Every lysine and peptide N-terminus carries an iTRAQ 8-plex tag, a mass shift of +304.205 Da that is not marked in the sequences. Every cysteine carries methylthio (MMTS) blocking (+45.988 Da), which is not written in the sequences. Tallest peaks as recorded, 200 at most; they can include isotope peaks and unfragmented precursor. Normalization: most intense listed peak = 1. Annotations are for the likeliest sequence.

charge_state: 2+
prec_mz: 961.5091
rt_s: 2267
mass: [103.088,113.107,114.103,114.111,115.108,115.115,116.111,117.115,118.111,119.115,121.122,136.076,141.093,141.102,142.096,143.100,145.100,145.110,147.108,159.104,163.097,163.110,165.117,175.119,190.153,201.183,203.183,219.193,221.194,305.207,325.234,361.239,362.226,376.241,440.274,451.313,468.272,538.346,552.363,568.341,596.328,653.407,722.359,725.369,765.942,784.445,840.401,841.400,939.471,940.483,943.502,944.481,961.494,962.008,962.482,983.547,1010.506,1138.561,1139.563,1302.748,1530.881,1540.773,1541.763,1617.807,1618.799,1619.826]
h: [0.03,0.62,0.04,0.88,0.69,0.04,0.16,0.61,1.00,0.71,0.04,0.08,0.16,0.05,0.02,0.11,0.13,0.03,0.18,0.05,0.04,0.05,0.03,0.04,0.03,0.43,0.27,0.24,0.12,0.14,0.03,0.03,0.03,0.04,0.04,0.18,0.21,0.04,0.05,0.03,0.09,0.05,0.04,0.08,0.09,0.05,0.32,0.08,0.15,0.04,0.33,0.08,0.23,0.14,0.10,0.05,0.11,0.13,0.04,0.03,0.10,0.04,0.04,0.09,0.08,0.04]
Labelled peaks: y1 (451.31) | y2 (552.36) | y3 (653.41) | y4 (784.45) | y6 (983.55) | b1 (468.27) | b2 (596.33) | b3 (725.37) | b4 (840.40) | b5 (939.47) | b6 (1010.51) | b7 (1138.56) | a1 (440.27) | a2 (568.34) | Imm-Y (136.08) | reporter (113.11) | reporter (114.10) | reporter (114.11) | reporter (115.11) | reporter (115.12) | reporter (116.11) | reporter (117.12) | reporter (118.11) | reporter (119.12) | reporter (121.12) | b4 13C (841.40) | b7 13C (1139.56)
Peptide matches:
* YQEDVAQMTTK (0.99)
Mods: only the fixed ones
Cleavages seen: 10 of 10
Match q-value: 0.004
Precursor neutral mass: 1921.004 Da
Specificity: one end was not made by the enzyme
Stretches of unproven order: none

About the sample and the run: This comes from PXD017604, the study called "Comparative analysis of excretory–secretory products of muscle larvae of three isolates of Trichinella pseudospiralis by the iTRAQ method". The material is from Trichinella pseudospiralis. Peptides were generated by digestion with trypsin. These spectra were measured on Q Exactive.